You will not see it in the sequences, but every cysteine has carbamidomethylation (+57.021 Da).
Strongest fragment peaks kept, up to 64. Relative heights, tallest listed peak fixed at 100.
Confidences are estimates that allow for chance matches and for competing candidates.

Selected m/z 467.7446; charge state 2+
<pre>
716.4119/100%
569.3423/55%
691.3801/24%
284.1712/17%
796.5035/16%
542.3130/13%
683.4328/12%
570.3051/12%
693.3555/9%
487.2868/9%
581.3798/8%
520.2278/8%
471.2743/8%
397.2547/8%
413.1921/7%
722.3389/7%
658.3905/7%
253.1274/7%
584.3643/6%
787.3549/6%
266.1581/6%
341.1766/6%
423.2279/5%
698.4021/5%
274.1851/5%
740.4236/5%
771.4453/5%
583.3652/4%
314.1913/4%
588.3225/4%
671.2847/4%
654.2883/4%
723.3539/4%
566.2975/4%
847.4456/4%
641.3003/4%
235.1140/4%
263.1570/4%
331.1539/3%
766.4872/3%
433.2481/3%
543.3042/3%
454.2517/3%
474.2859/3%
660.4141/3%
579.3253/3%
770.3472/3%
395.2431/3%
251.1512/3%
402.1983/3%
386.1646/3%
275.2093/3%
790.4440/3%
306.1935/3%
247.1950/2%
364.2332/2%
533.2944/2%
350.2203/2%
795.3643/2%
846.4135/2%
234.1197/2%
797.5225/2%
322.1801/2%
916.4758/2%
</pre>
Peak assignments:
251.15,internal-IH
284.17,y2
397.25,y3
520.23,b5-H2O
569.34,y5
698.40,y6-H2O
716.41,y6
847.45,y7
Ranked matches:
1. SMFTAIHK (confidence 0.99)
Elemental formula: C42H67N11O11S
Monoisotopic mass: 933.4742 Da
Error: +0.5 ppm
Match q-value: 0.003
Protein: GMP reductase 1 (GMPR, P36959)
Protein positions: 71-78
Organism: Homo sapiens
Measured neutral mass: 933.475 Da
Order not fixed by the main ion series: T4-A5, H7-K8

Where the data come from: Source organism: Homo sapiens. The protease here was trypsin. The peptides were measured on timsTOF Pro. The peak lists were processed by MaxQuant, which moves fragments of known charge to their 1+ m/z.